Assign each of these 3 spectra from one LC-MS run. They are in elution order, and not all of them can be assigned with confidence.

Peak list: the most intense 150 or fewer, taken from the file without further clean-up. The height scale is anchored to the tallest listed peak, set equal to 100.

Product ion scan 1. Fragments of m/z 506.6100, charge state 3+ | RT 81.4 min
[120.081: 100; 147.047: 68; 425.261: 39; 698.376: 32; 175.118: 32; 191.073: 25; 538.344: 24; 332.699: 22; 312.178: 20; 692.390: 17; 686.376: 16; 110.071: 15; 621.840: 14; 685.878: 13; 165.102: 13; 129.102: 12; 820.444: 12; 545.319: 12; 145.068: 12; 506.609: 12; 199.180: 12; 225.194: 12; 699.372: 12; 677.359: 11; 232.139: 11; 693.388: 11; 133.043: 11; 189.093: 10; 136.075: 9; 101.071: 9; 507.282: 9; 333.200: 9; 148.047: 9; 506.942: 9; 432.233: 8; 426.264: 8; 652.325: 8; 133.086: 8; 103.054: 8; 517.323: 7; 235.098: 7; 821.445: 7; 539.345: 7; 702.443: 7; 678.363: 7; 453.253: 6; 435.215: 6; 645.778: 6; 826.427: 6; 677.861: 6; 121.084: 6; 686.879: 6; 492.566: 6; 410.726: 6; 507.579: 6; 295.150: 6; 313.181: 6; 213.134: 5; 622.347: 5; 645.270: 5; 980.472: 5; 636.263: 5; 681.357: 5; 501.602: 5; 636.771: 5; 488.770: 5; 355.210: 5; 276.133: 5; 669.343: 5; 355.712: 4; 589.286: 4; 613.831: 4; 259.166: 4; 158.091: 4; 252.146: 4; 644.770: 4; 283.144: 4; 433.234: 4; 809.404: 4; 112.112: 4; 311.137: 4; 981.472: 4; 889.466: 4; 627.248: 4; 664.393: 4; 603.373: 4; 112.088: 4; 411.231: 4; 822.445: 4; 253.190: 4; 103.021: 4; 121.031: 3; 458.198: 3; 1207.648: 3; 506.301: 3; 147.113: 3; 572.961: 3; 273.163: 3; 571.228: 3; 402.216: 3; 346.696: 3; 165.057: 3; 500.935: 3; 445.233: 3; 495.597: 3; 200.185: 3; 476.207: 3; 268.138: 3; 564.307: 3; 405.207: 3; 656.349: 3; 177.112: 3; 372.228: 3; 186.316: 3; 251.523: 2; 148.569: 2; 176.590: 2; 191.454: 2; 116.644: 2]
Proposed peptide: FQRLFQC(cam)LLHR
Match confidence: 0.99
Lower-ranked matches: none in contention
Mass error: -0.2 ppm | Intensity explained: 55% | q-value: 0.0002
Peaks accounted for: 175.118 = y1+; 312.178 = y2+; 425.261 = y3+; 213.134 = y3++; 538.344 = y4+; 698.376 = y5+; 826.427 = y6+; 621.840 = y9++; 685.878 = y10++; 276.133 = b2+; 432.233 = b3+; 545.319 = b4+; 273.163 = b4++; 692.390 = b5+; 346.696 = b5++; 820.444 = b6+; 410.726 = b6++; 980.472 = b7+; 158.091 = y1-NH3+; 295.150 = y2-NH3+; 681.357 = y5-NH3+; 809.404 = y6-NH3+; 405.207 = y6-NH3++; 677.359 = y10-NH3++; 402.216 = b6-NH3++; 517.323 = a4+; 664.393 = a5+; 500.935 = parent-NH3+++; 506.609 = parent+++; 101.071 = Q immonium; 110.071 = H immonium; 112.088 = R-NH3 immonium; 120.081 = F immonium; 133.043 = C(cam) immonium; 121.084 = F immonium iso1; 313.181 = y2+ iso1; 411.231 = b6++ iso1; 426.264 = y3+ iso1; 433.234 = b3+ iso1; 506.942 = parent+++ iso1; 539.345 = y4+ iso1; 622.347 = y9++ iso1; 677.861 = y10-NH3++ iso1; 678.363 = y10-NH3++ iso2; 686.376 = y10++ iso1; 686.879 = y10++ iso2; 693.388 = b5+ iso1; 821.445 = b6+ iso1; 822.445 = b6+ iso2; 981.472 = b7+ iso1

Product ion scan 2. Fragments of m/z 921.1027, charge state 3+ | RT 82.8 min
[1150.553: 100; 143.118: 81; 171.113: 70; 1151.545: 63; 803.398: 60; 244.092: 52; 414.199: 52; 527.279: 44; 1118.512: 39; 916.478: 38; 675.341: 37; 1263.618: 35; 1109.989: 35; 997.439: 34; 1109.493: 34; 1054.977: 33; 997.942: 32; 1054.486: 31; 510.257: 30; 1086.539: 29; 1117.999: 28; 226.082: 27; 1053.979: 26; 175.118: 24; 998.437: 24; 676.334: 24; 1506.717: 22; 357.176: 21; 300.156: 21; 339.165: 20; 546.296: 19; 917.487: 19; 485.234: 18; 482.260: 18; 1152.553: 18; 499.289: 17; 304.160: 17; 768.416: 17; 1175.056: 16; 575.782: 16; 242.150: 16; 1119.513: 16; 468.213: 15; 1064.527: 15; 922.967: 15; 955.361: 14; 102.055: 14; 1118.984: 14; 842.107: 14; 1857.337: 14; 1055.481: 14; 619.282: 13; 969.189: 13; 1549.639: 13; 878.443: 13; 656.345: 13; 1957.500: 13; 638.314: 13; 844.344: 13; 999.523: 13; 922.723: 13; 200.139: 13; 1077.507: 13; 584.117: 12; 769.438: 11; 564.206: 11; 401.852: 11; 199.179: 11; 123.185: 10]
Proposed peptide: AVENIQINEEDNEISM(ox)LQEK(gg)ER
Match confidence: 0.99
Lower-ranked matches: none in contention
Mass error: -0.3 ppm | Intensity explained: 67% | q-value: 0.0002
Peaks accounted for: 175.118 = y1+; 304.160 = y2+; 546.296 = y3+; 675.341 = y4+; 803.398 = y5+; 916.478 = y6+; 1150.553 = y8+; 575.782 = y8++; 1263.618 = y9+; 1506.717 = y11+; 997.439 = y15++; 1053.979 = y16++; 1117.999 = y17++; 171.113 = b2+; 300.156 = b3+; 414.199 = b4+; 527.279 = b5+; 768.416 = b7+; 999.523 = y7-CH4SO+; 1109.493 = y17-NH3++; 510.257 = b5-NH3+; 638.314 = b6-NH3+; 143.118 = a2+; 499.289 = a5+; 226.082 = internal EN-H2O; 242.150 = internal IQ; 244.092 = internal EN; 339.165 = internal ENI-H2O; 357.176 = internal ENI; 485.234 = internal ENIQ; 102.055 = E immonium; 917.487 = y6+ iso1; 997.942 = y15++ iso1; 998.437 = y15++ iso2; 1054.486 = y16++ iso1; 1109.989 = y17-NH3++ iso1

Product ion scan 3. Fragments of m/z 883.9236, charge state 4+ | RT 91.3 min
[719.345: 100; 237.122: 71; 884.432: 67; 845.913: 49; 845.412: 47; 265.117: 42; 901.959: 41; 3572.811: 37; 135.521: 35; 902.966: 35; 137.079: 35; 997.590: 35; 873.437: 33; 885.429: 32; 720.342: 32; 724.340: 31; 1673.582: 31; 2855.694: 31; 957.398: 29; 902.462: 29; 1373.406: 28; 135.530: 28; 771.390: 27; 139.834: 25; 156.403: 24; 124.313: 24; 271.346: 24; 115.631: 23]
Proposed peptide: TYVDPHTYEDPNQAVLK(gg)FTTEIHPSC(cam)VTR
Match confidence: 0.60
Lower-ranked matches: none in contention
Peaks accounted for: 719.345 = y6+; 724.340 = y12++; 845.412 = y13++; 901.959 = y14++; 771.390 = y19+++; 265.117 = b2+; 237.122 = a2+; 845.913 = y13++ iso1; 902.462 = y14++ iso1; 902.966 = y14++ iso2

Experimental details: Organism of origin: Homo sapiens. Urea lysis with bortezomib; ubiquitylated proteins captured with biotinylated TR-TUBE and streptavidin beads, trypsin digestion, K-ε-GG antibody enrichment of di-Gly peptides, SDB/GC desalting; label-free LC-MS/MS on Q Exactive. Sample details: strain: HCT116; material: cells; health: colon carcinoma; treatment: untreated; dose: 0 M; time: 0 min; extract: di-Gly peptide enrichment of TUBE-captured ubiquitylated proteins. Enzymatic digestion was performed using trypsin. The instrument used was Q Exactive.